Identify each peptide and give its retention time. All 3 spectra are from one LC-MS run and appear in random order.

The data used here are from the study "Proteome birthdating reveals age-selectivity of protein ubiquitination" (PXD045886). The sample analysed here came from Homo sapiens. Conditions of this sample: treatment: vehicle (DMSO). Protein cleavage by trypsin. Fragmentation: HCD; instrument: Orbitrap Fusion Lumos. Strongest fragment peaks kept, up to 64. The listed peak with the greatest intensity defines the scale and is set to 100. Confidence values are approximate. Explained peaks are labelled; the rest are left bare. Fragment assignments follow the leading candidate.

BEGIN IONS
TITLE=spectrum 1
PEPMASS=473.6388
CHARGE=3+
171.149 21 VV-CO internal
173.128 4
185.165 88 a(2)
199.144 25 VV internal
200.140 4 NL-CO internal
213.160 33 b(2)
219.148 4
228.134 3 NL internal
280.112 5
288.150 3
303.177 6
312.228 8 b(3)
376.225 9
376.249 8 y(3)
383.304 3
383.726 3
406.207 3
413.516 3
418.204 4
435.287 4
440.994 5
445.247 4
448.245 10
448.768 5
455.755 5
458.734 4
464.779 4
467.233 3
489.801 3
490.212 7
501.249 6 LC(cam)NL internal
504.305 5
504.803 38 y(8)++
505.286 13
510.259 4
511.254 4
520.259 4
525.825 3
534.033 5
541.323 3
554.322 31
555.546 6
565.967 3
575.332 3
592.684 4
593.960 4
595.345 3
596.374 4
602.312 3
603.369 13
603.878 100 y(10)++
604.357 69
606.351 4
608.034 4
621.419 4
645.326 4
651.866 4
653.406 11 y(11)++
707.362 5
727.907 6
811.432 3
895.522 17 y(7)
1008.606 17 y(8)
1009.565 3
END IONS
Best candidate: LVVVLC(cam)NLK(+4)PQK(+4) - very high, 98%
RT: 18.8 min

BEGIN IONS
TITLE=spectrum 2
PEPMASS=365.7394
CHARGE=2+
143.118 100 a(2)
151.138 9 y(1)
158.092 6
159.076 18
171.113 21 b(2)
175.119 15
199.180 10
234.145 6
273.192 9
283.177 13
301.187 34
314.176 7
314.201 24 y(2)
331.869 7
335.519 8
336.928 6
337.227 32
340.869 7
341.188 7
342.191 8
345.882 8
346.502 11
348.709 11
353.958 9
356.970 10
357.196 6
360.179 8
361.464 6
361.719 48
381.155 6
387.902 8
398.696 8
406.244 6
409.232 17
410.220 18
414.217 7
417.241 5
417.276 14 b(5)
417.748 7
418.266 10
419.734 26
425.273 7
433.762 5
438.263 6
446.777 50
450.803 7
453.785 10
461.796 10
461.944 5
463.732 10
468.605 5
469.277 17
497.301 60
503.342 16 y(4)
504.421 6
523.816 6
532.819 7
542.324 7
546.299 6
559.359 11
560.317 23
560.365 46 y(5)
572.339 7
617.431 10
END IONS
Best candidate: LGGK(+4)GYK(+4) - high, 90%
RT: 6.8 min

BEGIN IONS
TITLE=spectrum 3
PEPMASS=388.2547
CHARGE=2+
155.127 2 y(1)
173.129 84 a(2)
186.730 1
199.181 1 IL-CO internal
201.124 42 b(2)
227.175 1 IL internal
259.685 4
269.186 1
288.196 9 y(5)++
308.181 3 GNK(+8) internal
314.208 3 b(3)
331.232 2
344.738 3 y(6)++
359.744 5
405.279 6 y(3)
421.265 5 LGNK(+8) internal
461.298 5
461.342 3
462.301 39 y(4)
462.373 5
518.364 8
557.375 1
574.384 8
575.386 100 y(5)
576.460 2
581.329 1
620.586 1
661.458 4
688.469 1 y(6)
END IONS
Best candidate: SILGNK(+8)K(+8) - very high, 99%
RT: 7.8 min